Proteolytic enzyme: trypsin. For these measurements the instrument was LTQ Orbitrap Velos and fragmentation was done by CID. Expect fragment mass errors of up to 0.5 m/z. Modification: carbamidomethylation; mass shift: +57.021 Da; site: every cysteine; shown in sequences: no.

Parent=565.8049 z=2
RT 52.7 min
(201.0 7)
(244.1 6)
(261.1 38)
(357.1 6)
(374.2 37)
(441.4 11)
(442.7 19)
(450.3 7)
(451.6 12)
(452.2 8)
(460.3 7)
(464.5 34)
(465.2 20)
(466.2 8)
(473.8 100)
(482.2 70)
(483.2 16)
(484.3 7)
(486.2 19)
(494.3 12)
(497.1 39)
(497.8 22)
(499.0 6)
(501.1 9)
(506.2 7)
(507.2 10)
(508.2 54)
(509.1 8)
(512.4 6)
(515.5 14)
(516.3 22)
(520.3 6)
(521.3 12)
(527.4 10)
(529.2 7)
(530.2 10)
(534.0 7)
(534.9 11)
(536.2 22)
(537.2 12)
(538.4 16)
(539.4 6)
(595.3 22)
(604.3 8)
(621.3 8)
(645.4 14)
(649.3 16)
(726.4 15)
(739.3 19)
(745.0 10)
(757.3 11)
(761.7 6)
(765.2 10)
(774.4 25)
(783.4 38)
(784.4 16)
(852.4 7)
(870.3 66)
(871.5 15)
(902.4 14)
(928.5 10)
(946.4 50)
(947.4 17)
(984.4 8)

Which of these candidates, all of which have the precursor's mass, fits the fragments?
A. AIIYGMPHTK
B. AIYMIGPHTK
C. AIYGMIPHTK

AIYGMIPHTK, labeled C.

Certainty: 0.99
Explained peaks: 482.2 [y4+], 595.3 [y5+], 726.4 [y6+], 783.4 [y7+], 946.4 [y8+], 473.8 [y8++], 530.2 [y9++], 536.2 [b5+], 649.3 [b6+], 984.4 [b9+], 465.2 [y4-NH3+], 928.5 [y8-H2O+], 621.3 [a6+], 466.2 [y4-NH3+ iso1], 483.2 [y4+ iso1], 784.4 [y7+ iso1], 947.4 [y8+ iso1]